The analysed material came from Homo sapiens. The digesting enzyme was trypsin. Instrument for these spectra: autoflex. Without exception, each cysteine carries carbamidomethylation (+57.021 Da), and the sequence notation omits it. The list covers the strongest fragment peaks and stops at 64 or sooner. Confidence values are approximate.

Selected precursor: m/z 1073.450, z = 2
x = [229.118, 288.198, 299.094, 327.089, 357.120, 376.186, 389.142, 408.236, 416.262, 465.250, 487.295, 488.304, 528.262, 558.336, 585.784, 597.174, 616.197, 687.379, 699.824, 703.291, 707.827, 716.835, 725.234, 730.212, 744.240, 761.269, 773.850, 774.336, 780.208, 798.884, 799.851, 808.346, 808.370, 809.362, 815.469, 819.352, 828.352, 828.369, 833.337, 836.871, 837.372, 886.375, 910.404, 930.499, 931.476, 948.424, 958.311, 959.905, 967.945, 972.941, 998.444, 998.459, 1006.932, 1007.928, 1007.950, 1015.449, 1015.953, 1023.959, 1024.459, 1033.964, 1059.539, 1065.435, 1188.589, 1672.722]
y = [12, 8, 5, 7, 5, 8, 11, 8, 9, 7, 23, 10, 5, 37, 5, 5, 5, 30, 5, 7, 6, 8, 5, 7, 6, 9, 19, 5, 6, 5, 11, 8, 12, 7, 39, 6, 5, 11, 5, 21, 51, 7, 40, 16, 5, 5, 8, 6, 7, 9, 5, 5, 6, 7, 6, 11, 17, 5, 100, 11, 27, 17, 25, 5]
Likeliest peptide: KRAFQLEEGEET[Phospho]EPDCK
Certainty: possible, 60%
Ions assigned: 958.311: y7 | 1024.459: parent-98^2 | 1059.539: b9 | 1188.589: b10